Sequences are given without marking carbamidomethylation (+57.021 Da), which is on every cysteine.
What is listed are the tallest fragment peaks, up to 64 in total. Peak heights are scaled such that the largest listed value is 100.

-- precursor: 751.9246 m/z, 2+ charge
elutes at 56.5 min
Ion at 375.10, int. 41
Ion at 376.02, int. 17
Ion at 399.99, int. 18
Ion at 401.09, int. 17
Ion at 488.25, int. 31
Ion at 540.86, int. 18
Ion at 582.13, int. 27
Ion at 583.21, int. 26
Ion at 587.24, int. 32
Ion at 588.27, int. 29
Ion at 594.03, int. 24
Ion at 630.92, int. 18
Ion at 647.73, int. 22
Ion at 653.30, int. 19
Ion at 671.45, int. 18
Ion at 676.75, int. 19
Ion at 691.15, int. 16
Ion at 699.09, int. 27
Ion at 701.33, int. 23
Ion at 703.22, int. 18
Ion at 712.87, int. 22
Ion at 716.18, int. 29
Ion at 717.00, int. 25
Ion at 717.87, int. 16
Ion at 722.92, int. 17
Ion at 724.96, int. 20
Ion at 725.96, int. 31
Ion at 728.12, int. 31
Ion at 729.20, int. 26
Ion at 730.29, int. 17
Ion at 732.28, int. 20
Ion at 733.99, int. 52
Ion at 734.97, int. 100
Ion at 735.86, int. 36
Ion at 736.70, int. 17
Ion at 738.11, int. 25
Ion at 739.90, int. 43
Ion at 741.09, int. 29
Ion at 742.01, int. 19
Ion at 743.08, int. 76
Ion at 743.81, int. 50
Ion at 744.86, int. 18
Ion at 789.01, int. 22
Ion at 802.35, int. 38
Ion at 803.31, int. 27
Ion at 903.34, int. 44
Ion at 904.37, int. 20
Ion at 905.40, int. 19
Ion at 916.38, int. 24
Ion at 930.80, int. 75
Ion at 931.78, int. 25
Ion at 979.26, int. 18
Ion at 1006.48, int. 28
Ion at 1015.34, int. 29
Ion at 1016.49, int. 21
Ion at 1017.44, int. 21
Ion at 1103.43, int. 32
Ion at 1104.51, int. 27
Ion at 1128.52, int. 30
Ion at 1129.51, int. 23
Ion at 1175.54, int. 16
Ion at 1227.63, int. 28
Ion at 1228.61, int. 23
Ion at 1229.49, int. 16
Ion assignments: 375.10: y3 +VEK, 488.25: y4 +L, 587.24: y5 +V, 802.35: y7 +SQ, 903.34: y8 +T, 1016.49: y9 +L, 1103.43: y10 +S, 399.99: b5, 701.33: b8 +SLT, 916.38: b10 +SQ, 1015.34: b11 +V, 1128.52: b12 +L, 1227.63: b13 +V, 582.13: b7-18, 743.08: precursor-18^2+, 743.81: precursor-17^2+, 904.37: y8 13C, 1104.51: y10 13C, 1129.51: b12 13C
Proposed peptide: SGLAASLTSQVLVEK
Estimated confidence: near certain, 99%
Modified residues: none; Molecular formula: C65H115N17O23; Calculated monoisotopic mass: 1501.8352 Da; Error: -0.3 ppm; Share of listed intensity explained: 34%; Bond coverage: 8 of 14; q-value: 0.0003; Stretches of unproven order: S1-A5, S9-Q10, E14-K15

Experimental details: Digestion enzyme: trypsin. Fragmentation = CID. Fragment masses are of low resolution, good to about 0.5 m/z.